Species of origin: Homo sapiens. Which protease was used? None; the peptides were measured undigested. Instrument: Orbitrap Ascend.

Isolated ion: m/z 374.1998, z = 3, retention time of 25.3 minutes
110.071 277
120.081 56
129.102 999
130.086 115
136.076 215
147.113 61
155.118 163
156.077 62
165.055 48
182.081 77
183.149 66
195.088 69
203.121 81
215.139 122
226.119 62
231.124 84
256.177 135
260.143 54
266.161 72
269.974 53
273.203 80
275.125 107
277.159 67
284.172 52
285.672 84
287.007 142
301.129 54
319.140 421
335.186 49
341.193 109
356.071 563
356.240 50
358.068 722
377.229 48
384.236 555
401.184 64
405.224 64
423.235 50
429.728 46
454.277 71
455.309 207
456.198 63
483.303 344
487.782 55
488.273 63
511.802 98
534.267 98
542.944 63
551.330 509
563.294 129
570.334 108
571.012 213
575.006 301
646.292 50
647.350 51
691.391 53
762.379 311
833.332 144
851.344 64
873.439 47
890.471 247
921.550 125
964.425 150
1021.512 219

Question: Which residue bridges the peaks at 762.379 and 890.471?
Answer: Peak-to-peak difference 128.092; matches lysine (K), residue mass 128.095.

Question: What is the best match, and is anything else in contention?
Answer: VMKDISKHY, 99%

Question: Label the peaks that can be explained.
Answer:
* 110.071 = Imm-H
* 136.076 = Imm-Y
* 182.081 = y1
* 203.121 = a2
* 301.129 = y2-H2O
* 319.140 = y2
* 534.267 = y4
* 647.350 = y5
* 762.379 = y6
* 873.439 = y7-NH3
* 890.471 = y7
* 1021.512 = y8

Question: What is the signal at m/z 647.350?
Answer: m/z 647.350 represents y5, namely the last 5 residues (ISKHY), charge 1+.